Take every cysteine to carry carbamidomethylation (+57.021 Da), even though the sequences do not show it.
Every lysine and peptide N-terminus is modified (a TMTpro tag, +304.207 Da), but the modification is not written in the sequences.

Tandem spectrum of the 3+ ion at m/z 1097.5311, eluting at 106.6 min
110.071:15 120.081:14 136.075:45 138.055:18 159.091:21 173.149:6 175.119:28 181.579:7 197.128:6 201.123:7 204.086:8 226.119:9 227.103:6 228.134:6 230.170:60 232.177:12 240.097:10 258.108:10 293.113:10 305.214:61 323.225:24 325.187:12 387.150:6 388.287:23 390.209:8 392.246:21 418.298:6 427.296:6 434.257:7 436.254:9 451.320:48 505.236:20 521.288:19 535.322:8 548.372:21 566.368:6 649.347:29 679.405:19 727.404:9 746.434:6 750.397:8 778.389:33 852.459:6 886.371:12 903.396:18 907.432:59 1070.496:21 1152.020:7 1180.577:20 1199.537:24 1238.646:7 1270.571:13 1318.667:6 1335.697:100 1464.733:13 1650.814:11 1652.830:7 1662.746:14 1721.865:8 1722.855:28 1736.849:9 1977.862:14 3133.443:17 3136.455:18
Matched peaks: y1 = 451.32 | y3 = 679.41 | y9 = 1464.73 | y10 = 1650.81 | y11 = 1721.87 | b1 = 392.25 | b2 = 521.29 | b3 = 649.35 | b4 = 778.39 | b5 = 907.43 | b6 = 1070.50 | b7 = 1199.54 | b8 = 1270.57 | b14 = 1977.86 | a4 = 750.40 | int(AEG-H2O) = 240.10 | int(AEG) = 258.11 | int(PVQ) = 325.19 | int(EQE) = 387.15 | imm F = 120.08 | imm Y = 136.08 | imm W = 159.09 | whole tag = 305.21
Call: SEQEEYEAEGIAWEPVQYFNNK with a sodium ion in place of a proton (+21.982 Da) (unlocalised)
P(correct): 0.90
Species: Mus musculus | Precursor neutral mass: 3289.571 Da

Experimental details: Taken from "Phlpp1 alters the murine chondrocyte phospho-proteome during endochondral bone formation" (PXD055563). In terms of species, the sample is from Mus musculus. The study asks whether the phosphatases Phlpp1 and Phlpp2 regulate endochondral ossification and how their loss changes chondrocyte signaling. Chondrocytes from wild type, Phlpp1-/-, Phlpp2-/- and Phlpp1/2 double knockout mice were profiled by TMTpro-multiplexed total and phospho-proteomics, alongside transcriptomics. Conditions of this sample: material: chondrocytes; extract: total protein (unenriched); fraction: 07. Proteins were cut into peptides with trypsin. What were the spectra measured on? Orbitrap Fusion Lumos.